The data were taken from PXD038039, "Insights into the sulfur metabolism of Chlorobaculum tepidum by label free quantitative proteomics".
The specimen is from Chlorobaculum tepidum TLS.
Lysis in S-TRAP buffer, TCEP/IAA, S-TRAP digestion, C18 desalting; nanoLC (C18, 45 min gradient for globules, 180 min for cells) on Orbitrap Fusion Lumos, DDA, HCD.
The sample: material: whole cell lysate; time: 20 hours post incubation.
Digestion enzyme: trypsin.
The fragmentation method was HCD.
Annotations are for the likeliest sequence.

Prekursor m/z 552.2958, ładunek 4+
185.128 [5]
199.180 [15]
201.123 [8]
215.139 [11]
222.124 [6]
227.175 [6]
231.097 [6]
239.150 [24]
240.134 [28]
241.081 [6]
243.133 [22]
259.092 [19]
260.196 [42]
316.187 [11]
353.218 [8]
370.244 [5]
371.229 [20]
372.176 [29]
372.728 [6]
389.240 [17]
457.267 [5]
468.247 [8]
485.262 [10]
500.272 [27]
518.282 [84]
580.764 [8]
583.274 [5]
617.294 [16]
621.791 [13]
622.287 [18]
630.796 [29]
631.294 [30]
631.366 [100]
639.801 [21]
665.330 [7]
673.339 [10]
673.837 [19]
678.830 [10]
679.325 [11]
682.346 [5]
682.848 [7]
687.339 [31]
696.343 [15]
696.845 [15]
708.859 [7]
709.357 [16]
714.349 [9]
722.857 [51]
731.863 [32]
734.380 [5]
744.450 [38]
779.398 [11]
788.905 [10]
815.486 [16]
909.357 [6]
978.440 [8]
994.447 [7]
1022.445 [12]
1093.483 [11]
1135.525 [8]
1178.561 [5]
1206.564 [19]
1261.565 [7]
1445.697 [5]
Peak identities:
260.20: y2 +LK
389.24: y3 +E
518.28: y4 +E
631.37: y5 +I
316.19: y5^2+
744.45: y6 +L
372.73: y6^2+
815.49: y7 +A
370.24: b3 +QKI
639.80: b10^2+
696.34: b11^2+ +L
731.86: b12^2+ +A
371.23: y3-H2O
500.27: y4-H2O
239.15: b2-H2O
240.13: b2-NH3
353.22: b3-NH3
468.25: b4-NH3
583.27: b5-NH3
580.76: b9-NH3^2+
1261.57: b10-NH3
630.80: b10-H2O^2+
631.29: b10-NH3^2+
687.34: b11-H2O^2+
1445.70: b12-NH3
722.86: b12-H2O^2+
779.40: b13-H2O^2+
185.13: internal LA
199.18: internal LI-CO
215.14: internal TL
227.18: internal LI
231.10: internal ET
241.08: internal EE-H2O
243.13: internal IE
259.09: internal EE
372.18: internal IEE
485.26: internal LIEE
696.85: b11^2+ M+1
Top candidate: QKIDDEYRETLALIEELK, confident, 99%
PTMs: none | Calculated mass: 2205.1529 Da | Precursor mass error: +0.6 ppm | Explained intensity: 76% | Bonds covered: 8 of 17 | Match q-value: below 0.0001 | From protein: DNA gyrase subunit A (gyrA, Q8KG27) | Organism: Chlorobaculum tepidum | Neutral mass: 2205.154 Da | Order taken from the database: Q1-I3, D4-T10, L17-K18